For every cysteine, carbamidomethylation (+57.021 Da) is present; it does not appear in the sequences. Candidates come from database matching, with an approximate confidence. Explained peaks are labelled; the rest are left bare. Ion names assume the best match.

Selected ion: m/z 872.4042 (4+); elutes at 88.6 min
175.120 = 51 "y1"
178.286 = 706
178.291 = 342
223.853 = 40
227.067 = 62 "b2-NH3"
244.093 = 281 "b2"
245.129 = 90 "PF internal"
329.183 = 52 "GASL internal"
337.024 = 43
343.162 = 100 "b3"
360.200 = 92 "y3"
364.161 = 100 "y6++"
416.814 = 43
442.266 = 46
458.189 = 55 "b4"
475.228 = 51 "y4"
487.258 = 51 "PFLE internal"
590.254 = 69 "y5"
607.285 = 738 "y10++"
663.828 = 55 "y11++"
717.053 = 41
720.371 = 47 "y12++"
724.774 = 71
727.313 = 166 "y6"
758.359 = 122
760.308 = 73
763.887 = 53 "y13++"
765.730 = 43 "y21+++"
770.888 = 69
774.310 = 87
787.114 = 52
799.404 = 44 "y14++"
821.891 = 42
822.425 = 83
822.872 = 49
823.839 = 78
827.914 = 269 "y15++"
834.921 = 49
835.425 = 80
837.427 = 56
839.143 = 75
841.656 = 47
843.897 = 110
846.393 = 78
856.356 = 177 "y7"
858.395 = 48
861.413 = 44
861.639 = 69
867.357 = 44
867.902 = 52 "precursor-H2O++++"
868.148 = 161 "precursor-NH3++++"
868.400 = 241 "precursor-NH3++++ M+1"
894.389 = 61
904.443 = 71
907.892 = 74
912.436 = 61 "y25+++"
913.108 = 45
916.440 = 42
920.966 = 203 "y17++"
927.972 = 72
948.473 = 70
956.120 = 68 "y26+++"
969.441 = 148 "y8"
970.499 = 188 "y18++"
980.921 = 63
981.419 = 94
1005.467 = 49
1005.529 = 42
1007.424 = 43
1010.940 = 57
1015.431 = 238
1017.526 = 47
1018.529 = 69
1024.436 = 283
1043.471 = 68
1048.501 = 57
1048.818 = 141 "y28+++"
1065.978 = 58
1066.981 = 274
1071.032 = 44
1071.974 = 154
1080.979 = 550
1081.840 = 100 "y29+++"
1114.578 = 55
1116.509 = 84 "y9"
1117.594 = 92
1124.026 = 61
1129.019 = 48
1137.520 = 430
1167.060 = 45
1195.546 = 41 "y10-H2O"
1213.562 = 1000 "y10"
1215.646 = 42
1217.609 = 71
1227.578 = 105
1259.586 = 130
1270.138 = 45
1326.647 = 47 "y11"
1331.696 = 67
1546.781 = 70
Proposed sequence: DQVDYMDVSTQQVVSVGASLIPFLEHDDANR plus a calcium ion in place of two protons (+37.947 Da), site not determined
Match probability: 0.90
Could also be: none
Protein match: DNA-directed RNA polymerase subunit beta (rpoB, P0A8V4); Protein positions: 648-678; Taxon: Escherichia coli; Neutral mass: 3485.588 Da

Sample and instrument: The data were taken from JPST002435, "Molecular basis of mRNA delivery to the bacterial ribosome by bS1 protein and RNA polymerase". Sample source (organism): Escherichia coli. Sample details: fraction: peptide SEC fraction 6. Proteolytic enzyme: trypsin. The instrument in this experiment was Orbitrap Fusion Lumos; ions were fragmented by HCD.